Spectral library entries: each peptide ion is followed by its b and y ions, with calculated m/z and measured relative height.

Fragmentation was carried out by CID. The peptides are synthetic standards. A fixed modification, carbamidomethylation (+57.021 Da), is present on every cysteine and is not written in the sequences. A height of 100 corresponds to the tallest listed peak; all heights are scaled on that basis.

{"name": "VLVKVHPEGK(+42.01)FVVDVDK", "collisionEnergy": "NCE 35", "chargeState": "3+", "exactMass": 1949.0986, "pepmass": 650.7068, "mass_to_charge": [213.16, 238.62, 262.14, 270.20, 288.16, 312.23, 337.69, 338.73, 361.21, 387.26, 411.22, 440.32, 451.78, 476.24, 480.29, 496.28, 524.79, 539.39, 565.34, 575.30, 589.31, 637.83, 638.87, 674.37, 676.45, 688.41, 706.36, 737.94, 755.90, 773.50, 795.46, 819.95, 821.44, 844.99, 869.48, 902.55, 926.02, 959.57, 991.55, 1048.57, 1129.67, 1177.61, 1274.66], "intensity": [6.0, 2.0, 8.0, 2.0, 1.0, 3.0, 4.0, 10.0, 12.0, 8.0, 5.0, 6.0, 17.0, 14.0, 13.0, 8.0, 5.0, 9.0, 35.0, 18.0, 13.0, 100.0, 79.0, 19.0, 56.0, 14.0, 11.0, 6.0, 14.0, 4.0, 28.0, 32.0, 24.0, 20.0, 94.0, 36.0, 10.0, 3.0, 4.0, 17.0, 20.0, 2.0, 9.0], "annotation": ["b2", "y4^2", "y2", "b5^2", "y5^2", "b3", "y6^2", "b6^2", "y3", "b7^2", "y7^2", "b4", "b8^2", "y4", "b9^2", "y8^2", "y9^2", "b5", "b10^2", "y5", "y10^2", "y11^2", "b11^2", "y6", "b6", "b12^2", "y12^2", "b13^2", "y13^2", "b7", "b14^2", "y14^2", "y7", "b15^2", "y15^2", "b8", "y16^2", "b9", "y8", "y9", "b10", "y10", "y11"]}

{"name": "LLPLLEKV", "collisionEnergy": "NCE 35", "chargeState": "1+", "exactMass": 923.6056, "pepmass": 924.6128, "mass_to_charge": [324.23, 375.22, 437.31, 488.31, 550.40, 679.44, 698.44, 807.53, 811.53], "intensity": [13.0, 3.0, 14.0, 8.0, 19.0, 47.0, 100.0, 15.0, 2.0], "annotation": ["b3", "y3", "b4", "y4", "b5", "b6", "y6", "b7", "y7"]}

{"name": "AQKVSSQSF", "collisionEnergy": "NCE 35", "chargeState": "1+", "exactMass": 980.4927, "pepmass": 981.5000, "mass_to_charge": [328.20, 381.18, 427.27, 468.21, 514.30, 555.24, 601.33, 654.31, 729.39, 782.40, 816.42, 910.46], "intensity": [14.0, 2.0, 80.0, 4.0, 38.0, 5.0, 38.0, 18.0, 96.0, 100.0, 89.0, 5.0], "annotation": ["b3", "y3", "b4", "y4", "b5", "y5", "b6", "y6", "b7", "y7", "b8", "y8"]}

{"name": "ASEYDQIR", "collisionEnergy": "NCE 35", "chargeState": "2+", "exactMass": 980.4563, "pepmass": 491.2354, "mass_to_charge": [159.08, 288.12, 412.20, 451.18, 455.72, 531.29, 694.27, 823.39, 910.43], "intensity": [19.6, 7.8, 52.9, 90.2, 51.0, 29.4, 100.0, 82.4, 9.8], "annotation": ["b2", "b3", "y6^2", "b4", "y7^2", "y4", "b6", "y6", "y7"]}

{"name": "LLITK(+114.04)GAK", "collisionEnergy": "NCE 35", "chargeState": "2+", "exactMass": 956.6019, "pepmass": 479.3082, "mass_to_charge": [147.11, 218.15, 227.18, 275.17, 340.26, 366.22, 422.77, 441.31, 517.31, 618.36, 683.45, 731.44, 740.47, 811.50, 844.53], "intensity": [1.0, 1.0, 39.0, 10.0, 6.0, 24.0, 12.0, 3.0, 14.0, 46.0, 7.0, 100.0, 2.0, 6.0, 5.0], "annotation": ["y1", "y2", "b2", "y3", "b3", "y6^2", "y7^2", "b4", "y4", "y5", "b5", "y6", "b6", "b7", "y7"]}

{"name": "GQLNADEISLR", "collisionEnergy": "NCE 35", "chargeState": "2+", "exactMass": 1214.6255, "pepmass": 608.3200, "mass_to_charge": [175.12, 186.09, 288.20, 299.17, 375.24, 413.21, 484.25, 488.32, 515.78, 579.81, 599.28, 617.36, 728.32, 732.39, 803.43, 841.41, 917.47, 928.44, 1030.55, 1041.52], "intensity": [2.2, 20.7, 14.1, 22.8, 69.6, 9.8, 22.8, 28.3, 45.7, 3.3, 42.4, 21.7, 7.6, 63.0, 45.7, 35.9, 100.0, 9.8, 78.3, 8.7], "annotation": ["y1", "b2", "y2", "b3", "y3", "b4", "b5", "y4", "y9^2", "y10^2", "b6", "y5", "b7", "y6", "y7", "b8", "y8", "b9", "y9", "b10"]}

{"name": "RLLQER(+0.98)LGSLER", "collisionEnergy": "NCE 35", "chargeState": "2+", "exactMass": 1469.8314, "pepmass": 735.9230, "mass_to_charge": [270.19, 304.16, 383.28, 399.24, 416.24, 417.25, 455.78, 484.29, 504.28, 511.34, 527.80, 561.30, 584.35, 601.33, 640.38, 657.87, 674.38, 797.46, 831.47, 910.55, 960.51, 967.57, 1054.60, 1088.57, 1167.68, 1201.65, 1296.73, 1314.74], "intensity": [7.0, 5.0, 6.0, 3.0, 1.0, 3.0, 1.0, 2.0, 6.0, 13.0, 4.0, 61.0, 6.0, 5.0, 65.0, 11.0, 100.0, 10.0, 23.0, 13.0, 8.0, 9.0, 8.0, 4.0, 9.0, 2.0, 77.0, 13.0], "annotation": ["b2", "y2", "b3", "b6^2", "y7^2", "y3", "b7^2", "b8^2", "y4", "b4", "b9^2", "y5", "b10^2", "y10^2", "b5", "y11^2", "y6", "b6", "y7", "b7", "y8", "b8", "b9", "y9", "b10", "y10", "b11", "y11"]}

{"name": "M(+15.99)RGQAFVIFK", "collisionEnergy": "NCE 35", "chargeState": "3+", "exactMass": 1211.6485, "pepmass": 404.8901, "mass_to_charge": [147.11, 181.09, 204.14, 245.12, 253.67, 280.63, 294.18, 304.14, 327.20, 354.17, 361.17, 362.72, 407.27, 426.75, 455.26, 460.24, 489.22, 506.33, 533.31, 560.26, 653.40, 707.33, 724.44, 806.40], "intensity": [13.0, 1.0, 3.0, 18.0, 17.0, 26.0, 19.0, 4.0, 33.0, 59.0, 8.0, 18.0, 3.0, 2.0, 6.0, 12.0, 26.0, 100.0, 10.0, 41.0, 30.0, 12.0, 13.0, 2.0], "annotation": ["y1", "b3^2", "y3^2", "b4^2", "y4^2", "b5^2", "y2", "b2", "y5^2", "b6^2", "b3", "y6^2", "y3", "y7^2", "y8^2", "b8^2", "b4", "y4", "y9^2", "b5", "y5", "b6", "y6", "b7"]}

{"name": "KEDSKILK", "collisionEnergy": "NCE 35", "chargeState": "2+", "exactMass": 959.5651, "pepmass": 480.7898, "mass_to_charge": [147.11, 258.14, 260.20, 373.28, 407.74, 416.74, 460.20, 588.30, 701.38, 703.43, 814.47, 832.48], "intensity": [14.8, 3.7, 11.1, 25.9, 18.5, 22.2, 11.1, 40.7, 14.8, 33.3, 66.7, 100.0], "annotation": ["y1", "b2", "y2", "y3", "b7^2", "y7^2", "b4", "b5", "b6", "y6", "b7", "y7"]}

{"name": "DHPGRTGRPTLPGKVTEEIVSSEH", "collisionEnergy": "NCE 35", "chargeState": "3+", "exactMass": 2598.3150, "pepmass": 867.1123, "mass_to_charge": [459.18, 558.25, 671.34, 900.48, 965.00, 1021.54, 1071.08, 1097.08, 1125.60, 1174.12, 1222.63], "intensity": [11.1, 5.6, 5.6, 5.6, 16.7, 16.7, 27.8, 5.6, 5.6, 22.2, 100.0], "annotation": ["y4", "y5", "y6", "b17^2", "b18^2", "b19^2", "b20^2", "y20^2", "y21^2", "y22^2", "b23^2"]}

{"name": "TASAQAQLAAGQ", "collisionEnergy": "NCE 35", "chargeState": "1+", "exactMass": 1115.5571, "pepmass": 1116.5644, "mass_to_charge": [459.26, 530.26, 587.31, 658.35, 771.40, 786.41, 842.44, 857.45, 913.47, 944.48, 970.50], "intensity": [3.2, 4.2, 9.5, 15.8, 45.3, 6.3, 56.8, 7.4, 100.0, 17.9, 54.7], "annotation": ["y5", "b6", "y6", "y7", "b8", "y8", "b9", "y9", "b10", "y10", "b11"]}

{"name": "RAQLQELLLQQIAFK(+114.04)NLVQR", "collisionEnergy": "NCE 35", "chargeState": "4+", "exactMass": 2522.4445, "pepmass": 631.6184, "mass_to_charge": [228.15, 258.17, 299.18, 303.18, 315.19, 356.20, 363.70, 401.57, 402.25, 420.24, 436.26, 444.26, 469.29, 476.78, 486.94, 509.79, 515.33, 524.64, 533.32, 545.31, 562.33, 597.35, 600.03, 601.85, 643.04, 661.38, 665.88, 670.38, 685.73, 708.08, 717.92, 723.42, 726.39, 729.91, 741.10, 753.44, 766.11, 783.78, 786.45, 789.79, 826.98, 839.47, 843.00, 899.54, 948.05, 952.56, 964.06, 1005.07, 1065.64, 1089.62, 1193.70], "intensity": [2.0, 2.0, 11.0, 6.0, 1.0, 9.0, 19.0, 1.0, 41.0, 37.0, 12.0, 1.0, 16.0, 73.0, 8.0, 100.0, 4.0, 21.0, 50.0, 45.0, 27.0, 21.0, 23.0, 26.0, 2.0, 10.0, 26.0, 3.0, 2.0, 50.0, 44.0, 3.0, 34.0, 94.0, 13.0, 80.0, 5.0, 12.0, 82.0, 3.0, 10.0, 25.0, 86.0, 16.0, 2.0, 20.0, 35.0, 8.0, 3.0, 1.0, 2.0], "annotation": ["b2", "y4^2", "b5^2", "y2", "y5^2", "b3", "b6^2", "y9^3", "y3", "b7^2", "y6^2", "y10^3", "b4", "b8^2", "y11^3", "y7^2", "y4", "y12^3", "b9^2", "y8^2", "y13^3", "b5", "y14^3", "y9^2", "y15^3", "b11^2", "y10^2", "b16^3", "y16^3", "b17^3", "b12^2", "y17^3", "b6", "y11^2", "b18^3", "b13^2", "y18^3", "b19^3", "y12^2", "y19^3", "b14^2", "b7", "y13^2", "y14^2", "b15^2", "b8", "y15^2", "b16^2", "b9", "y8", "b10"]}

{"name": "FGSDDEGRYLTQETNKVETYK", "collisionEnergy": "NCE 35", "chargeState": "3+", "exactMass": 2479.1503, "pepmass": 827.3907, "mass_to_charge": [292.13, 310.18, 384.22, 407.16, 411.22, 432.68, 491.76, 514.21, 522.18, 540.27, 556.29, 570.75, 620.31, 621.28, 639.33, 651.23, 670.84, 685.30, 708.25, 727.38, 749.83, 767.43, 800.35, 808.91, 857.37, 864.35, 881.47, 886.96, 915.47, 921.42, 970.95, 979.99, 982.52, 1027.41, 1035.47, 1037.51, 1086.00, 1095.02, 1111.56, 1138.54, 1140.50, 1167.53, 1239.62, 1241.54, 1340.67, 1369.60, 1453.75, 1498.64, 1599.69, 1713.74], "intensity": [4.7, 9.4, 1.6, 7.8, 25.0, 3.1, 12.5, 6.2, 20.3, 15.6, 15.6, 7.8, 6.2, 10.9, 28.1, 7.8, 9.4, 12.5, 4.7, 10.9, 17.2, 21.9, 21.9, 100.0, 9.4, 15.6, 25.0, 4.7, 39.1, 12.5, 37.5, 64.1, 40.6, 17.2, 56.2, 51.6, 35.9, 21.9, 34.4, 56.2, 37.5, 65.6, 14.1, 23.4, 12.5, 10.9, 3.1, 12.5, 4.7, 4.7], "annotation": ["b3", "y2", "y6^2", "b4", "y3", "b8^2", "y8^2", "b9^2", "b5", "y4", "y9^2", "b10^2", "y10^2", "b11^2", "y5", "b6", "y11^2", "b12^2", "b7", "y12^2", "b13^2", "y6", "b14^2", "y13^2", "b15^2", "b8", "y7", "y14^2", "y15^2", "b16^2", "b17^2", "y16^2", "y8", "b9", "b18^2", "y17^2", "b19^2", "y18^2", "y9", "y19^2", "b10", "b20^2", "y10", "b11", "y11", "b12", "y12", "b13", "b14", "b15"]}

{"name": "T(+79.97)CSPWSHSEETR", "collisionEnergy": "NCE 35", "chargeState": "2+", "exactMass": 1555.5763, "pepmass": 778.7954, "mass_to_charge": [276.17, 342.05, 405.21, 423.19, 429.08, 512.17, 516.23, 526.14, 534.25, 564.76, 576.69, 608.27, 621.28, 641.22, 688.29, 691.74, 712.22, 758.34, 799.25, 845.37, 936.31, 1023.34, 1031.45, 1128.51, 1152.38, 1215.54, 1281.42, 1382.47], "intensity": [46.0, 8.0, 15.0, 3.0, 5.0, 4.0, 12.0, 5.0, 19.0, 54.0, 40.0, 45.0, 26.0, 3.0, 100.0, 4.0, 25.0, 20.0, 1.0, 15.0, 9.0, 3.0, 6.0, 37.0, 5.0, 7.0, 18.0, 2.0], "annotation": ["y2", "b2", "y3", "y7^2", "b3", "b8^2", "y8^2", "b4", "y4", "y9^2", "b9^2", "y10^2", "y5", "b10^2", "y11^2", "b11^2", "b5", "y6", "b6", "y7", "b7", "b8", "y8", "y9", "b9", "y10", "b10", "b11"]}